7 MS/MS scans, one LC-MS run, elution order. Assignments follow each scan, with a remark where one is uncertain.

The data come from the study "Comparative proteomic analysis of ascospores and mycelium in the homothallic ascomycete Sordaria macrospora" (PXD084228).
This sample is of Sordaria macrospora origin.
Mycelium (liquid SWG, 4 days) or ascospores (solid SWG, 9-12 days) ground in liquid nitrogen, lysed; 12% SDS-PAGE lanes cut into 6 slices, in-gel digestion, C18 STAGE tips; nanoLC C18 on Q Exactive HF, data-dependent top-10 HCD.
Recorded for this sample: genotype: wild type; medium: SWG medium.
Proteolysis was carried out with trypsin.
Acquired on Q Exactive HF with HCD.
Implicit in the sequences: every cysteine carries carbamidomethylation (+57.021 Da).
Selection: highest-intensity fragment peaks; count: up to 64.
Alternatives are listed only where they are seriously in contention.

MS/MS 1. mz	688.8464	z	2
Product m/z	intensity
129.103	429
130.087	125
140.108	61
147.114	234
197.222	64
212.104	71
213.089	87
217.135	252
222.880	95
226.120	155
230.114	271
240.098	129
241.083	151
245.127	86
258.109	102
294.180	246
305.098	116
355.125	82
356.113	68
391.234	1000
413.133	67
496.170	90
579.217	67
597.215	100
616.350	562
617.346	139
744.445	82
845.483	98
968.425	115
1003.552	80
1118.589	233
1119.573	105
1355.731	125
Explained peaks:
147.114,y1+ +K
294.180,y2+ +F
391.234,y3+ +P
616.350,y5+ +PQ
744.445,y6+ +K
845.483,y7+ +T
1003.552,y9+ +GT
1118.589,y10+ +D
258.109,b2+ +QE
129.103,y1-H2O+
130.087,y1-NH3+
240.098,b2-H2O+
241.083,b2-NH3+
355.125,b3-H2O+
356.113,b3-NH3+
413.133,b4-NH3+
968.425,b9-NH3+
230.114,a2+
217.135,int(PF-CO)
226.120,int(PQ)
245.127,int(PF)
Ranking: {"QEDGTTKPQPFK with an M+1 precursor": "very strong"}

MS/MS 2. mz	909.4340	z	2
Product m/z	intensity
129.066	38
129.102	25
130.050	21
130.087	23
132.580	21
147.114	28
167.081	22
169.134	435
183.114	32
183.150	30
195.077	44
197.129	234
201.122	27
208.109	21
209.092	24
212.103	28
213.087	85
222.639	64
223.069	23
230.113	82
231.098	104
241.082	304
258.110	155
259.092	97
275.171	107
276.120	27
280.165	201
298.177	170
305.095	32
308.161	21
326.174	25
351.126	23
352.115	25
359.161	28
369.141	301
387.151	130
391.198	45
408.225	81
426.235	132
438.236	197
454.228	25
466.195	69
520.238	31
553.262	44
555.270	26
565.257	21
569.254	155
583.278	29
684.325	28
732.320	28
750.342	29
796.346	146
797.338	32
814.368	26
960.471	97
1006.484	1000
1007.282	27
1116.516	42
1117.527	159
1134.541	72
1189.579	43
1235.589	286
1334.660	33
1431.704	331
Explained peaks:
147.114,y1+ +K
275.171,y3+ +GA
438.236,y4+ +Y
553.262,y5+ +D
796.346,y7+ +S(fo)Q
1006.484,y9+ +PI
1134.541,y10+ +Q
1235.589,y11+ +T
1334.660,y12+ +V
1431.704,y13+ +P
259.092,b2+ +EE
387.151,b3+ +Q
583.278,b5+ +PV
684.325,b6+ +T
129.102,y1-H2O+
130.087,y1-NH3+
201.122,y2-NH3+
1117.527,y10-NH3+
241.082,b2-H2O+
369.141,b3-H2O+
466.195,b4-H2O+
565.257,b5-H2O+
231.098,a2+
129.066,int(GA)
169.134,int(PV-CO)
197.129,int(PV)
212.103,int(TQ-H2O)
230.113,int(TQ)
258.110,int(EQ)
280.165,int(PVT-H2O)
298.177,int(PVT)
308.161,int(PIS(fo)-H2O)
326.174,int(PIS(fo))
426.235,int(QPVT)
454.228,int(EQPV)
569.254,int(PIS(fo)QD)
732.320,int(PIS(fo)QDY)
Ranking: {"EEQPVTQPIS(fo)QDYGAK": "strong"}

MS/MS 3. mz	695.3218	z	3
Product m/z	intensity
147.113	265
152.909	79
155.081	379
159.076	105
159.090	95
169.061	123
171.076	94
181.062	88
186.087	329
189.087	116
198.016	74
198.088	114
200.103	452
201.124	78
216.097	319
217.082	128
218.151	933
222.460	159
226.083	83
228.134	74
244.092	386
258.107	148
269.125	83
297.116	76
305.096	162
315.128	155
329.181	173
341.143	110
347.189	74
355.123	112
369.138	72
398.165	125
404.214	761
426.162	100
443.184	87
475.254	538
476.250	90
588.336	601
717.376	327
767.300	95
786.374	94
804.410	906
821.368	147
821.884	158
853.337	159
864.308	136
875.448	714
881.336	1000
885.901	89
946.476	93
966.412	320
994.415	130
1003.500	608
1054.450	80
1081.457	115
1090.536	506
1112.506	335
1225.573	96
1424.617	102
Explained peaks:
147.113,y1+ +K
218.151,y2+ +A
347.189,y3+ +E
404.214,y4+ +G
475.254,y5+ +A
588.336,y6+ +L
717.376,y7+ +E
804.410,y8+ +S
875.448,y9+ +A
946.476,y10+ +A
1003.500,y11+ +G
1090.536,y12+ +S
885.901,y19++
200.103,b3+ +GAA
767.300,b9+
881.336,b10+ +N
994.415,b11+ +L
1081.457,b12+ +S
201.124,y2-NH3+
329.181,y3-H2O+
297.116,b4-NH3+
864.308,b10-NH3+
853.337,a10+
159.076,int(AS)
186.087,int(AN)
189.087,int(SE-CO)
198.088,int(SGA-H2O)
216.097,int(SGA)
217.082,int(SE)
228.134,int(NL)
258.107,int(AGE)
Ranking: {"GAANEASSGNLSGAASELAGEAK plus a sodium ion in place of a proton (+21.982 Da), site not determined": "strong"}

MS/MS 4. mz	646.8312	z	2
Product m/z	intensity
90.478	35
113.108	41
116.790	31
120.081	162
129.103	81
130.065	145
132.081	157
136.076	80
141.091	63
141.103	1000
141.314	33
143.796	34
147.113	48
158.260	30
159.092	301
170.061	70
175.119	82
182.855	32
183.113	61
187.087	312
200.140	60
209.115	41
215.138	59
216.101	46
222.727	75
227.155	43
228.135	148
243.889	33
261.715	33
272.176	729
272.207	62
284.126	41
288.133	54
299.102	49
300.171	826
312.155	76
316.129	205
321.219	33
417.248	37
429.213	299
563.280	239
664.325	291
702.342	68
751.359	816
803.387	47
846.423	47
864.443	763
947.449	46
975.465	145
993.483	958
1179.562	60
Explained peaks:
175.119,y1+ +R
563.280,y5+
664.325,y6+ +T
751.359,y7+ +S
864.443,y8+ +L
993.483,y9+ +E
1179.562,y10+ +W
300.171,b2+ +LW
429.213,b3+ +E
846.423,y8-H2O+
975.465,y9-H2O+
272.176,a2+
288.133,int(WE-CO)
316.129,int(WE)
159.092,Imm-W
Ranking: {"LWELSTGT(fo)TTR": "very weak", "LWELSTGTT(fo)TR": "very weak", "LWELSTGTTT(fo)R": "very weak"}

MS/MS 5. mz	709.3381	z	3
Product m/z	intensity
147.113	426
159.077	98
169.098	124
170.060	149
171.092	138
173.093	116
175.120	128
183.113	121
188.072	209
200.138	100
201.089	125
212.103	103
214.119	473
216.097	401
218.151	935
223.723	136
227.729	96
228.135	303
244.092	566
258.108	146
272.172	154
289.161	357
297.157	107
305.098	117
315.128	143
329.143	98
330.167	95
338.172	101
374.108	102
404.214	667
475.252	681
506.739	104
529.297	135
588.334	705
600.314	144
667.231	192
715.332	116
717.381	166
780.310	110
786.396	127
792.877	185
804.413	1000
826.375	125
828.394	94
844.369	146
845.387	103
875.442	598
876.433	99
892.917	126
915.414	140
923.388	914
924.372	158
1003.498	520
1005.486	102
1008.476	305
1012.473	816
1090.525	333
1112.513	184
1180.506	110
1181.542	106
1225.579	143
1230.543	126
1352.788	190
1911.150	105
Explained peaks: no ion series assigned
Ranking: none found

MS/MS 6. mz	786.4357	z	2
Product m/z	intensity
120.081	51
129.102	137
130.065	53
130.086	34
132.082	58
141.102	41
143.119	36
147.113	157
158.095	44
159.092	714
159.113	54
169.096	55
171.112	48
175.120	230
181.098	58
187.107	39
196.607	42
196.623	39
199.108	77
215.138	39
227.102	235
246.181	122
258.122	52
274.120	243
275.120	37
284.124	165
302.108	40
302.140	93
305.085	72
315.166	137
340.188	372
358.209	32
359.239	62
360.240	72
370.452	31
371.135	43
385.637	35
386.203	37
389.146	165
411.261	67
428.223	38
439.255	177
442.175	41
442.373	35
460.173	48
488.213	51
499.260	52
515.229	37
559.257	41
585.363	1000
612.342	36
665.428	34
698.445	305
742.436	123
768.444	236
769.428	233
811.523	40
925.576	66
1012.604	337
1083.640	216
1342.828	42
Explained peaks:
147.113,y1+ +K
246.181,y2+ +V
585.363,y5+ +PEL
698.445,y6+ +L
811.523,y7+ +I
925.576,y8+ +N
1012.604,y9+ +S
1083.640,y10+ +A
187.107,b2+ +VS
302.140,b3+ +D
488.213,b4+ +W
559.257,b5+ +A
129.102,y1-H2O+
130.086,y1-NH3+
169.096,b2-H2O+
284.124,b3-H2O+
159.113,a2+
199.108,int(PE-CO)
227.102,int(PE)
258.122,int(WA)
315.166,int(SNI)
340.188,int(LPE)
371.135,int(SDW-H2O)
386.203,int(ASNI)
389.146,int(SDW)
439.255,int(PELV)
159.092,Imm-W
Ranking: {"VSDWASNILPELVK with an M+1 precursor": "very strong"}

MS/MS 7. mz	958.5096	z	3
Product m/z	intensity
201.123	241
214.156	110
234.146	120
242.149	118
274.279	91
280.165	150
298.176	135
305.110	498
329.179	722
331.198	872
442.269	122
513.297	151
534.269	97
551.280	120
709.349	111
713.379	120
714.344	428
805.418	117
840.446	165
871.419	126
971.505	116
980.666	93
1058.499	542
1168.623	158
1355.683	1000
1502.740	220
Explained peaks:
234.146,y2+ +SK
331.198,y3+ +P
551.280,y5+ +GY
714.344,y6+ +Y
1058.499,y10+
1355.683,y13+ +PSI
1502.740,y14+ +F
201.123,b2+ +SL
329.179,b3+ +Q
442.269,b4+ +I
513.297,b5+ +A
713.379,b7+ +AE
1168.623,b12-H2O+
214.156,int(LQ-CO)
242.149,int(LQ)
280.165,int(PSI-H2O)
298.176,int(PSI)
Ranking: {"SLQIAAETGLTTIAFPSISTGVYGYPSK with an M+1 precursor": "strong"}